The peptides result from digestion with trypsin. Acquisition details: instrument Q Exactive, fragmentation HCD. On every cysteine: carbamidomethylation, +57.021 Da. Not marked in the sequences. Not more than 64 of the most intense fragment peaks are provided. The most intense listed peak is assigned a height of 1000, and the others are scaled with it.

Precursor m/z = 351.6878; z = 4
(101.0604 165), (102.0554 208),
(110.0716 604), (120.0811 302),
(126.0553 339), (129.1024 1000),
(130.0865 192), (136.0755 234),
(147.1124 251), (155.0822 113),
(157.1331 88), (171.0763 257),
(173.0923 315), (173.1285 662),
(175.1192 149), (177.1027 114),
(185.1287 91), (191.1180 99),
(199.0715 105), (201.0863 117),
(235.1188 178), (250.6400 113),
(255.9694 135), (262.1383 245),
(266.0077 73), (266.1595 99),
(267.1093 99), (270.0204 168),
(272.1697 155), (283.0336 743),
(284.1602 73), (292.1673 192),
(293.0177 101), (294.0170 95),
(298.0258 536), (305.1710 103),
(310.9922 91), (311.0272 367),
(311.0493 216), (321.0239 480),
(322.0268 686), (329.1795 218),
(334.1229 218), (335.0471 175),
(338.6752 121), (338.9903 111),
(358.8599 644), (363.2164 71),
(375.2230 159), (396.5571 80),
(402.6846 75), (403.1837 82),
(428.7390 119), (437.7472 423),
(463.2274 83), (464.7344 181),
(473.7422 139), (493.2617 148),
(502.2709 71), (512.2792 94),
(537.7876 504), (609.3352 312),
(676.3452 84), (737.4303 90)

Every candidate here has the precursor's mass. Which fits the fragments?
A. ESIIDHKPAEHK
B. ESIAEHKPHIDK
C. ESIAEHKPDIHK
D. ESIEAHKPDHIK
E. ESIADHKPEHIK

B.

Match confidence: 0.99
Peak identities: 129.1024 -> y(1)-H2O, 358.8599 -> y(9)+++, 110.0716 -> Imm-H, 537.7876 -> y(9)++, 437.7472 -> y(7)++, 609.3352 -> y(5), 147.1124 -> y(1), 262.1383 -> y(2), 102.0554 -> a(1), 130.0865 -> y(1)-NH3, 292.1673 -> y(7)+++, 375.2230 -> y(3), 493.2617 -> y(8)-H2O++, 428.7390 -> y(7)-H2O++, 199.0715 -> b(2)-H2O, 305.1710 -> y(5)++, 512.2792 -> y(4), 737.4303 -> y(6), 463.2274 -> internal PHID, 396.5571 -> y(10)+++, 502.2709 -> y(8)++